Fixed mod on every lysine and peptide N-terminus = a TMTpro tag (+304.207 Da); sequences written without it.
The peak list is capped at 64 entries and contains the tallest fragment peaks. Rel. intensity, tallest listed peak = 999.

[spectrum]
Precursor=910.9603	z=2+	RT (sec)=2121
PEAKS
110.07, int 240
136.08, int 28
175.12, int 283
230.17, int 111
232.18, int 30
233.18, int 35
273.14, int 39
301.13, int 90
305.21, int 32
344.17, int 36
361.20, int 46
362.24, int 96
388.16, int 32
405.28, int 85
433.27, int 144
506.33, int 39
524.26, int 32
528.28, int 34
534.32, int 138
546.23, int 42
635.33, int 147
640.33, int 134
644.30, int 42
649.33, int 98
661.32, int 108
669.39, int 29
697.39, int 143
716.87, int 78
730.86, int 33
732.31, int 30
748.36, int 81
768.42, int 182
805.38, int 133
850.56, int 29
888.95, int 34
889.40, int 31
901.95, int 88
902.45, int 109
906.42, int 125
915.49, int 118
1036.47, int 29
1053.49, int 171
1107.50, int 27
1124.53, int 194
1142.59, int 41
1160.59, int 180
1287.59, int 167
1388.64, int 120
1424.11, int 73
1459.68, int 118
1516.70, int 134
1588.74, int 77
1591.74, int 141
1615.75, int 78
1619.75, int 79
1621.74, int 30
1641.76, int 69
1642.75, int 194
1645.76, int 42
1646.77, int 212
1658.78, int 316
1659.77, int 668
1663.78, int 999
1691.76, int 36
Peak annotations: 175.12 (y1) | 361.20 (y2) | 524.26 (y3) | 661.32 (y4) | 748.36 (y5) | 805.38 (y6) | 906.42 (y7) | 1053.49 (y8) | 1124.53 (y9) | 1287.59 (y10) | 644.30 (y10(2+)) | 1388.64 (y11) | 1459.68 (y12) | 362.24 (b1) | 433.27 (b2) | 534.32 (b3) | 697.39 (b4) | 768.42 (b5) | 915.49 (b6) | 1160.59 (b9) | 649.33 (b10(2+)) | 730.86 (b11(2+)) | 344.17 (y2-17) | 889.40 (y7-17) | 1036.47 (y8-17) | 1107.50 (y9-17) | 1142.59 (b9-18) | 640.33 (b10-18(2+)) | 405.28 (a2) | 506.33 (a3) | 669.39 (a4) | 901.95 (parent-18(2+)) | 902.45 (parent-17(2+)) | 273.14 (internal-HY-28) | 301.13 (internal-HY) | 388.16 (internal-SHY) | 110.07 (H immonium) | 136.08 (Y immonium) | 305.21 (cleaved tag)
What it could be: {"GATYAFTGSHYWR": "high, 99%"}
Modifications: only the fixed ones
Molecular formula: C79[13C]7H118N20[15N]2O22
Error: +5.2 ppm
Bonds covered: 12 of 12
Source protein: Hemopexin (Hpx, Q91X72)
Position in protein: 270-282
Organism: Mus musculus
Neutral mass: 1819.906 Da

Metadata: The biological source of the sample is Mus musculus. Sample conditions: run type: fraction series; material: white adipose tissue; fraction: basic pH reverse phase fraction 40. The protease here was trypsin. The instrument in this experiment was Q Exactive HF; ions were fragmented by HCD.